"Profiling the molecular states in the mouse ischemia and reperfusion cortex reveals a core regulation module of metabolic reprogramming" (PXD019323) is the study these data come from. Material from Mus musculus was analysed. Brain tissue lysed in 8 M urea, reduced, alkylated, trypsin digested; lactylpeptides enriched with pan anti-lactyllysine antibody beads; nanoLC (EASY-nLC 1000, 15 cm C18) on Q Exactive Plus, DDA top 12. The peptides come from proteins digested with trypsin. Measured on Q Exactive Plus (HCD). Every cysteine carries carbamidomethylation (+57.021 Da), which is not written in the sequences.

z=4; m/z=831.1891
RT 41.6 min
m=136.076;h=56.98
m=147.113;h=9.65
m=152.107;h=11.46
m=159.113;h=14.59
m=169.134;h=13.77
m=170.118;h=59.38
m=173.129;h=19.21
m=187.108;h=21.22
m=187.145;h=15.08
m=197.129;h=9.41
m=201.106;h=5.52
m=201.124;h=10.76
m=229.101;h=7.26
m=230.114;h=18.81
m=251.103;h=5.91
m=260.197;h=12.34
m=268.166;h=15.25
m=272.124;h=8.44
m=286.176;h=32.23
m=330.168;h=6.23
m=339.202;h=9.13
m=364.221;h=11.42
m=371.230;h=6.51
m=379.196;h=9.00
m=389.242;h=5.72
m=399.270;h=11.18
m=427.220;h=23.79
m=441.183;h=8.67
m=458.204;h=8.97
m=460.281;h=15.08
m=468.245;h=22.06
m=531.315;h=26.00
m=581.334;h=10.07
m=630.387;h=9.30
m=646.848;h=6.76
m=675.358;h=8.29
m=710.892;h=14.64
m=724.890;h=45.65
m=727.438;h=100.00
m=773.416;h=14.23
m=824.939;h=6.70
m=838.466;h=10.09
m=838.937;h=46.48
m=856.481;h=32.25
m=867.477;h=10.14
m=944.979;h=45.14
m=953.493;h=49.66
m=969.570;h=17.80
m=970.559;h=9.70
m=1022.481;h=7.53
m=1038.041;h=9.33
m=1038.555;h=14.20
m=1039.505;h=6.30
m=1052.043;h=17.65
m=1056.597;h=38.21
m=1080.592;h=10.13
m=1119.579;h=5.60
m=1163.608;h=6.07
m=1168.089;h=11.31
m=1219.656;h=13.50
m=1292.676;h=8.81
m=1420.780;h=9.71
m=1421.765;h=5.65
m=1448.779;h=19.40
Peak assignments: no ion series assigned
ID: unknown